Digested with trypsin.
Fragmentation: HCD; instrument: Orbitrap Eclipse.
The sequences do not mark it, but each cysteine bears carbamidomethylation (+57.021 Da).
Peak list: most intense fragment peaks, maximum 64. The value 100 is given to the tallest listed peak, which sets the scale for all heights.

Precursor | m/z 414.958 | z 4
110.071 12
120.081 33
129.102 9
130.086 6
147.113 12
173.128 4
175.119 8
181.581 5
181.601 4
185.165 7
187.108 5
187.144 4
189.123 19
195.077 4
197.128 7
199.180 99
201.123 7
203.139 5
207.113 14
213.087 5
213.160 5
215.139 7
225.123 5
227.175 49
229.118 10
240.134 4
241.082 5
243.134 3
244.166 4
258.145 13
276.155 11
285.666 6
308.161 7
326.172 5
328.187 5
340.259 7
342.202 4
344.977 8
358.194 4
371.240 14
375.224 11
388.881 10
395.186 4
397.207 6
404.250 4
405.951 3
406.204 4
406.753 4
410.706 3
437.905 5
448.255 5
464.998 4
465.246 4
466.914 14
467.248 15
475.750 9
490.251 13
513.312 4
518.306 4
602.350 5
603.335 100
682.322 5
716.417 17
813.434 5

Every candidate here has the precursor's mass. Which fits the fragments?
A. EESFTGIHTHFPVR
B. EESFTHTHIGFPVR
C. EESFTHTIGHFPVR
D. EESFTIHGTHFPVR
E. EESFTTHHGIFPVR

D: EESFTIHGTHFPVR.

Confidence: 0.99
Assigned peaks:
- F immonium, 120.081
- y12^3 13C, 467.248
- y3, 371.240
- y12^3, 466.914
- H immonium, 110.071
- y10^3, 388.881
- y8^2, 475.750
- y1, 175.119
- y5^2, 328.187
- b2-H2O, 241.082
- y7, 813.434
- y11^3, 437.905
- y4, 518.306
- p-NH3^4, 410.706